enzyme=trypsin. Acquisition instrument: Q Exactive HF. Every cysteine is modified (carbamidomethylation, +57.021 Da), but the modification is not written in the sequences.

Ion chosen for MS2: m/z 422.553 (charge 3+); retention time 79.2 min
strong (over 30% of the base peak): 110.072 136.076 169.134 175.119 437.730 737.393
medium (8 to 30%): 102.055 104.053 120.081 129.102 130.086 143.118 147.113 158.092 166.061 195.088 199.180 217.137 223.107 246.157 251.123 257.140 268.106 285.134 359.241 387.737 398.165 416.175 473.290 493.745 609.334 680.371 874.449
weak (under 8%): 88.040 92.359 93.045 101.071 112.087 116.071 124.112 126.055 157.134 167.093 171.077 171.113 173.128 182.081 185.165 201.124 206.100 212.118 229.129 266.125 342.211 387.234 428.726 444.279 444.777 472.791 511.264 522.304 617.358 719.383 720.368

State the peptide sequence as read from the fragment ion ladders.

With m/z 422.553 and charge 3+, the precursor has a neutral mass of 1264.637 Da.

y series (read from the C-terminus; start 19.018, water plus a proton):
y1 175.119: +156.101 = R
y2 246.157: +71.038 = A
y3 359.241: +113.084 = L/I
y4 522.304: +163.063 = Y
y5 609.334: +87.030 = S
y6 680.371: +71.037 = A
y7 737.393: +57.022 = G
y8 874.449: +137.056 = H
Subtract the last y ion from the whole peptide (MH+): 391.20 = unidentified residues

Result: <391.20>HGASYLAR, incomplete where a mass is shown. Any L could be I.

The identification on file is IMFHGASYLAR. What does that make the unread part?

391.20 Da is IMF, whose residues add up to 391.193.
Its calculated mass is 1264.639 Da, and the precursor gives 1264.637.

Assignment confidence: very strong
Fragment matches: 175.119: y1, 246.157: y2, 359.241: y3, 522.304: y4, 609.334: y5, 680.371: y6, 737.393: y7, 874.449: y8, 437.730: y8 2+, 511.264: y9 2+, 158.092: y1-NH3, 229.129: y2-NH3, 342.211: y3-NH3, 719.383: y7-H2O, 720.368: y7-NH3, 428.726: y8-H2O 2+, 217.137: a2, 167.093: internal HG-CO, 195.088: internal HG, 257.140: internal FH-CO, 266.125: internal HGA, 285.134: internal FH, 416.175: internal MFH, 104.053: immonium M, 110.072: immonium H, 112.087: immonium R-NH3, 120.081: immonium F, 136.076: immonium Y